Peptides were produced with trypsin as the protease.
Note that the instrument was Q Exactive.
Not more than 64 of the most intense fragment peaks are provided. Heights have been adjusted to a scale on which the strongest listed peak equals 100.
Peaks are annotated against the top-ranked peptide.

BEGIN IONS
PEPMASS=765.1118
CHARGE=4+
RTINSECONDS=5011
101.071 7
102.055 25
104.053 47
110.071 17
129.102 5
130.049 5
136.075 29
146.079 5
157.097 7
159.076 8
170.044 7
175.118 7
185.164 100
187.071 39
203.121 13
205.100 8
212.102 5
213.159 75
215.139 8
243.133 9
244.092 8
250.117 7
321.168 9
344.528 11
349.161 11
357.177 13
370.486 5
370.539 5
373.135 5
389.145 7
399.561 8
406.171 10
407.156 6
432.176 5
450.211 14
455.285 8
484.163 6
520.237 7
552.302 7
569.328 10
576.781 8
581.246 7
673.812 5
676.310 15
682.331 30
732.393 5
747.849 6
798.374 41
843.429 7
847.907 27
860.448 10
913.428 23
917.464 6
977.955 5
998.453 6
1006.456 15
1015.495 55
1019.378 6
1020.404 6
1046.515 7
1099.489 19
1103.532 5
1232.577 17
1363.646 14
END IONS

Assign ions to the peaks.
ion	m/z
y(1)	175.118
y(4)	450.211
y(6)	676.310
y(9)	1015.495
y(10)^2+	576.781
y(12)^2+	682.331
y(13)^2+	747.849
y(14)^2+	798.374
y(15)^2+	847.907
y(16)^2+	913.428
y(17)^2+	977.955
y(18)^2+	1006.456
y(20)^2+	1099.489
b(2)	213.159
b(4)	455.285
b(5)	569.328
b(6)	732.393
b(7)	860.448
b(8)	917.464
b(9)	1046.515
b(10)	1103.532
b(11)	1232.577
y(12)-17^2+	673.812
b(5)-17	552.302
b(7)-17	843.429
a(2)	185.164
int(GE-28)	159.076
int(GE)	187.071
int(PN)	212.102
int(IE-28)	215.139
int(IE)	243.133
int(EN)	244.092
int(PNH)	349.161
int(IEN)	357.177
int(GEGE)	373.135
int(ENY-18)	389.145
int(NYQ)	406.171
int(ENY)	407.156
int(IENY)	520.237
imm Q	101.071
imm E	102.055
imm M	104.053
imm H	110.071
imm Y	136.075

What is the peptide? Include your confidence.
1. LVIENYQGEGEMVTMPNHPNKPEMGSR (confidence 0.99)

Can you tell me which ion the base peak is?
The identity of the m/z 185.164 peak is a(2): the first 2 residues (LV), charge 1+, minus CO.